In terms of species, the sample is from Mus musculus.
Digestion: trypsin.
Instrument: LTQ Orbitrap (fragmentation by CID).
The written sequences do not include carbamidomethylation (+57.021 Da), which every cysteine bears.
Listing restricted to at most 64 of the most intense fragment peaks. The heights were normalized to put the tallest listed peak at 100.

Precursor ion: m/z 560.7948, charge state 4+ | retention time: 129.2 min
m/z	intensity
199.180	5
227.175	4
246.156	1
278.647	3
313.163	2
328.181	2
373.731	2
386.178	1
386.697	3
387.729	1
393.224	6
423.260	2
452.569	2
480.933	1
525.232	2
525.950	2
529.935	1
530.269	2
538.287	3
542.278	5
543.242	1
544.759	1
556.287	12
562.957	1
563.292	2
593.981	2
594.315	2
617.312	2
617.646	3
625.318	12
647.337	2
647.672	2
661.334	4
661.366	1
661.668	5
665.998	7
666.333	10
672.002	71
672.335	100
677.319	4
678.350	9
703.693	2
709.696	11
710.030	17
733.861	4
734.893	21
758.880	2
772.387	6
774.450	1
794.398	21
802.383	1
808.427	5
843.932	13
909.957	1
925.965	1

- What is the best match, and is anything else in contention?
  IIYRDLISHDELFSDIYK
Probability correct: 99%

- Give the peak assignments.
  199.180 is a2; 227.175 is b2; 313.163 is y5++; 386.697 is y6++; 387.729 is b6++; 423.260 is y3; 452.569 is b11+++; 538.287 is y4; 556.287 is p-H2O++++; 617.646 is y15+++; 625.318 is y5; 661.366 is b5; 672.002 is y16+++; 672.335 is y16+++ iso1; 677.319 is y11++; 678.350 is b11++; 709.696 is y17+++; 710.030 is y17+++ iso1; 733.861 is y12++; 734.893 is b12++; 772.387 is y6; 774.450 is b6; 808.427 is b13++; 925.965 is y15++

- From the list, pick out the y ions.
  y3, y4, y5, y6, y11, y12, y15, y16 and y17.